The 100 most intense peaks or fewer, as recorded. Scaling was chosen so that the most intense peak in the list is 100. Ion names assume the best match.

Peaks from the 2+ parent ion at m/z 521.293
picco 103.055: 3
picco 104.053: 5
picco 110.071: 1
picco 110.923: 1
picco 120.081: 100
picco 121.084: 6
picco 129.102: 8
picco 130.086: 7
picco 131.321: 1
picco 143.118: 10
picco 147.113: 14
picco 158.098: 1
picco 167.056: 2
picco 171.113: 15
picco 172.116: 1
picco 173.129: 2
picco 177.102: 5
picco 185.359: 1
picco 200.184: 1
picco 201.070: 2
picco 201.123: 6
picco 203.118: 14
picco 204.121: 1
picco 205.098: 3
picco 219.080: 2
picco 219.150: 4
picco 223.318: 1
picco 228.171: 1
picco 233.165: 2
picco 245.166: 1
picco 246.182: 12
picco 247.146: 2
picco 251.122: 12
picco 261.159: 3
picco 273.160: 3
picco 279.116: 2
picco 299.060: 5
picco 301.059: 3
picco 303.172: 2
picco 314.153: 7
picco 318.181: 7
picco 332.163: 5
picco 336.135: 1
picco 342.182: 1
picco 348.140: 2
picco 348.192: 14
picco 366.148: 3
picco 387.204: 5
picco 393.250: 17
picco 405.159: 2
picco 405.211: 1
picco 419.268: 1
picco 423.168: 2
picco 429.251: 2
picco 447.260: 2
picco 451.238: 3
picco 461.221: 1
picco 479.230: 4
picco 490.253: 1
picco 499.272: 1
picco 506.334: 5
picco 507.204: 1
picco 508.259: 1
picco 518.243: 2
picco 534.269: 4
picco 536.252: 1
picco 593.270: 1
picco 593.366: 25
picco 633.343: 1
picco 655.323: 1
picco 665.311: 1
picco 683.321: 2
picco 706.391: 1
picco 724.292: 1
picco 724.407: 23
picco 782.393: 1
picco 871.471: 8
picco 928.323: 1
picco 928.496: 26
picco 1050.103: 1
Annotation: 104.053 is imm M, 120.081 is imm F, 121.084 is imm F isotope, 129.102 is y1-H2O, 130.086 is y1-NH3, 143.118 is a2, 147.113 is y1, 171.113 is b2, 172.116 is b2 isotope, 173.129 is int SL-CO, 177.102 is int GF-CO, 201.070 is int MS-H2O, 201.123 is int SL, 205.098 is int GF, 219.080 is int MS, 219.150 is int FV-CO, 228.171 is y2-H2O, 233.165 is int LF-CO, 246.182 is y2, 247.146 is int FV, 251.122 is int FM-CO, 261.159 is int LF, 279.116 is int FM, 314.153 is int MSL-H2O, 318.181 is b3, 332.163 is int MSL, 348.140 is int FMS-H2O, 348.192 is int SLF, 366.148 is int FMS, 393.250 is y3, 423.168 is int GFMS, 447.260 is int SLFV, 479.230 is int FMSL, 506.334 is y4, 508.259 is a5, 518.243 is b5-H2O, 536.252 is b5, 593.366 is y5, 706.391 is y6-H2O, 724.407 is y6, 871.471 is y7, 928.496 is y8
Rank 1: LGFMSLFVK, 0.99
PTMs: none; Chemical formula: C51H80N10O11S; Calculated monoisotopic mass: 1040.5729 Da; Bond coverage: 8 of 8; Neutral mass: 1040.571 Da; Order taken from the database: none

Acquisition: For digestion, trypsin was used. The measurements were made on Q Exactive. Fragment peaks have been charge-reduced to 1+ wherever their charge could be determined.